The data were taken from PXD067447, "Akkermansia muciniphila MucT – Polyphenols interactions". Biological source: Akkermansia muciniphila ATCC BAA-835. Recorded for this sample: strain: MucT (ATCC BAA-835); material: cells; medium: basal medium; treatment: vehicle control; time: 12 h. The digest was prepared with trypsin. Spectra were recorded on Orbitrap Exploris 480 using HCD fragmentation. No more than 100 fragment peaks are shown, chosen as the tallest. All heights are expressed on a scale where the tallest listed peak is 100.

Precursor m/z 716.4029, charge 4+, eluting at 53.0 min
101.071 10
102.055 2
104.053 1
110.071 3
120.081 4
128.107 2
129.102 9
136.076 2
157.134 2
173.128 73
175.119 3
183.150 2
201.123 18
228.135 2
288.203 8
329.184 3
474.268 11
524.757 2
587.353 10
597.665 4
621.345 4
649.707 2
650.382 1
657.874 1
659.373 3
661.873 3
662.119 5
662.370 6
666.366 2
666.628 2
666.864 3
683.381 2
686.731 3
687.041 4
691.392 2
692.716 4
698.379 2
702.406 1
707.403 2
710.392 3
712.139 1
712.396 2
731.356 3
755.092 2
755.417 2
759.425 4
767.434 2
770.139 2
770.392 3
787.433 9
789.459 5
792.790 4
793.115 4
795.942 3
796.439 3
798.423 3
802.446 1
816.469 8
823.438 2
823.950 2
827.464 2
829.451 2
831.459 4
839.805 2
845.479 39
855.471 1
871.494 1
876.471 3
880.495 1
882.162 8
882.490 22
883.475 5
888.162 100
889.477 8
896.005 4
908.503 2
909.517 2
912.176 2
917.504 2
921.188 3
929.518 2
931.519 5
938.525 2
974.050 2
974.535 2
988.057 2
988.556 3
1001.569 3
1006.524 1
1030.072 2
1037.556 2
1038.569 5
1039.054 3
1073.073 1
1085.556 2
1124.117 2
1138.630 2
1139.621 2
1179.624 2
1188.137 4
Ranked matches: {"TVQSALTIREADRIVHALTAELGELR": "high, 99%"}
Mods: none | Monoisotopic mass: 2861.5723 Da | Mass error: +3.6 ppm | Taxon: Akkermansia muciniphila
Fragment assignments: 101.071 is Imm-Q | 102.055 is Imm-E | 110.071 is Imm-H | 173.128 is a(2) | 175.119 is y(1) | 201.123 is b(2) | 228.135 is internal VQ | 288.203 is y(2) | 329.184 is b(3) | 474.268 is y(4) | 587.353 is y(5) | 597.665 is b(16)+++ | 621.345 is b(17)+++ | 683.381 is b(7)-H2O | 692.716 is b(19)+++ | 698.379 is y(6)-H2O | 702.406 is y(13)-H2O++ | 712.139 is precursor-NH3++++ | 712.396 is b(13)-H2O++ | 755.092 is y(20)+++ | 759.425 is b(21)+++ | 770.392 is y(7)-NH3 | 787.433 is y(7) | 789.459 is y(14)++ | 792.790 is y(21)+++ | 816.469 is y(22)+++ | 827.464 is b(15)++ | 845.479 is y(23)+++ | 882.490 is y(16)++ | 888.162 is y(24)+++ | 896.005 is b(16)++ | 921.188 is y(25)+++ | 931.519 is b(17)++ | 988.057 is b(18)++ | 988.556 is b(18)++ M+1 | 1001.569 is y(9) | 1030.072 is b(19)-NH3++ | 1038.569 is b(19)++ | 1073.073 is y(19)-NH3++ | 1138.630 is b(21)++